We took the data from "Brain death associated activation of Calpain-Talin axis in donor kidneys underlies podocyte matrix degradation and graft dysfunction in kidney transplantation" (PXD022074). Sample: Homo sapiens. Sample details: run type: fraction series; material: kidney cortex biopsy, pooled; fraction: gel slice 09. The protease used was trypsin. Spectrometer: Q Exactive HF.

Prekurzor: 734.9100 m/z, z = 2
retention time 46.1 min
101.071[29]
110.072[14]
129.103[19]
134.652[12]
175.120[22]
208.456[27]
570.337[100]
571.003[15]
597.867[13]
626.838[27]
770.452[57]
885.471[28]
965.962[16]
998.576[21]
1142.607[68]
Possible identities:
1. VVQGSLDSLPQAVR: good
Mods: none
Molecular formula: C63H109N19O21
Mass error: +0.6 ppm
Backbone bonds with an ion: 6 of 13
Protein match: Phosphoenolpyruvate carboxykinase, cytosolic [GTP] (PCK1, P35558)
Position in protein: 15-28
Species: Homo sapiens
Observed mass: 1467.805 Da
Order taken from the database: V1-Q3, G4-S5, S8-L9, P10-V13
Annotated peaks:
* 101.071 = Imm-Q
* 175.120 = y1
* 570.337 = y5
* 626.838 = y12-H2O^2
* 770.452 = y7
* 885.471 = y8
* 998.576 = y9
* 1142.607 = y11